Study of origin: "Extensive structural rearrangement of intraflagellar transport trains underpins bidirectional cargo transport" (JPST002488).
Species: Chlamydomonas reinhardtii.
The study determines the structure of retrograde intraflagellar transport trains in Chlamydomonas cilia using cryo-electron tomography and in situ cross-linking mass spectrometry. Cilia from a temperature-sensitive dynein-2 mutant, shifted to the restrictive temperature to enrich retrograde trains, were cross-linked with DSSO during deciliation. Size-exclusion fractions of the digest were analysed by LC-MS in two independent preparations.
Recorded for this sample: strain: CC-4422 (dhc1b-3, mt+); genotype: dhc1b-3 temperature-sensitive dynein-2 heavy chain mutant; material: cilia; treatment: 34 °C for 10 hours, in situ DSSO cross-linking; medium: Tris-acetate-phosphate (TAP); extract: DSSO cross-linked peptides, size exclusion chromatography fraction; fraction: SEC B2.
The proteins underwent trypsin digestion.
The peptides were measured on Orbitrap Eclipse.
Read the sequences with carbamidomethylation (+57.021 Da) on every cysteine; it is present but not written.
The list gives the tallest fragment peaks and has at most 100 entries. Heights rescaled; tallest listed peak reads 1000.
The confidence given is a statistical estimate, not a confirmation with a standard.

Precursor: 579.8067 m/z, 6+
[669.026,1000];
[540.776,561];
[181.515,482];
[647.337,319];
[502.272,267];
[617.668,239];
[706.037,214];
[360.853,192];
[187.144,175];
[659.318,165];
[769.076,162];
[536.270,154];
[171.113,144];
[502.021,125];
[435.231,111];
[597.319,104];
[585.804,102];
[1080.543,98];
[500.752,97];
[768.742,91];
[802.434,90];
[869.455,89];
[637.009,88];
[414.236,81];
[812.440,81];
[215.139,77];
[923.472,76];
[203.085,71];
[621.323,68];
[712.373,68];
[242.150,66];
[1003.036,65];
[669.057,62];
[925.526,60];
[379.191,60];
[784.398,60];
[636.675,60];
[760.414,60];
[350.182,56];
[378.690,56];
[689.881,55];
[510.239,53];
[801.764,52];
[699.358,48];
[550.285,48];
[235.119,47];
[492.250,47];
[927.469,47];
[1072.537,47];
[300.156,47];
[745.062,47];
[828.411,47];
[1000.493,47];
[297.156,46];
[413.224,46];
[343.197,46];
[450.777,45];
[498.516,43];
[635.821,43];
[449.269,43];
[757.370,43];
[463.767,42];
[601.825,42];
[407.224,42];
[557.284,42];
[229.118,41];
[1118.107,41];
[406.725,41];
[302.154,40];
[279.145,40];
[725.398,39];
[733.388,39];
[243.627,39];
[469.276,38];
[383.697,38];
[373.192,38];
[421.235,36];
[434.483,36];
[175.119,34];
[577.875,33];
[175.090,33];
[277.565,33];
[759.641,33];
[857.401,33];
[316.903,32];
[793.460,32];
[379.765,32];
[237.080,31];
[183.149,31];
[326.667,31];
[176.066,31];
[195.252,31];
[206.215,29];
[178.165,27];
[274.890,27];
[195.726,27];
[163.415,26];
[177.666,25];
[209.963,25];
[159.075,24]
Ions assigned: {"internal AV": 171.113, "internal AM-CO": 175.090, "y(1)": 175.119, "a(2)": 187.144, "internal AM": 203.085, "b(2)": 215.139, "internal VE": 229.118, "internal PH": 235.119, "internal LQ": 242.150, "internal PAQ": 297.156, "internal AVE": 300.156, "internal MAV": 302.154, "b(3)": 343.197, "y(9)^3+": 360.853, "internal MAVA": 373.192, "y(6)-H2O^2+": 383.697, "y(3)": 413.224, "b(4)": 414.236, "y(8)^2+": 492.250, "y(9)^2+": 540.776, "y(4)": 550.285, "internal PGPPHA": 557.284, "y(10)^2+": 597.319, "y(17)^3+": 617.668, "y(18)^3+": 636.675, "y(18)^3+ isotope": 637.009, "y(5)": 647.337, "b(6)": 659.318, "y(19)^3+": 669.026, "y(21)^3+": 745.062, "y(14)^2+": 760.414, "y(22)^3+": 768.742, "y(22)^3+ isotope": 769.076, "y(6)": 784.398, "y(23)^3+": 801.764, "b(8)": 869.455, "b(9)": 1000.493, "y(19)^2+": 1003.036, "y(9)": 1080.543}
Sequences that fit: {"TLQAMNPLMAVAVEPGPPHAAALLPAQHPHHTR": "99%"}
Molecular formula: C154H245N47O41S2; Monoisotopic mass: 3472.7973 Da; Mass error: -0.2 ppm; Backbone bonds with an ion: 21 of 32; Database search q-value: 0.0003; Protein match: THIF-type NAD/FAD binding fold domain-containing protein (CHLRE_09g408550v5, A0A2K3DFH6); Observed mass: 3472.797 Da; Stretches of unproven order: T1-L2, M5-N6, P7-L8, V13-E14, P17-H19, A20-L23, A26-Q27, H31-T32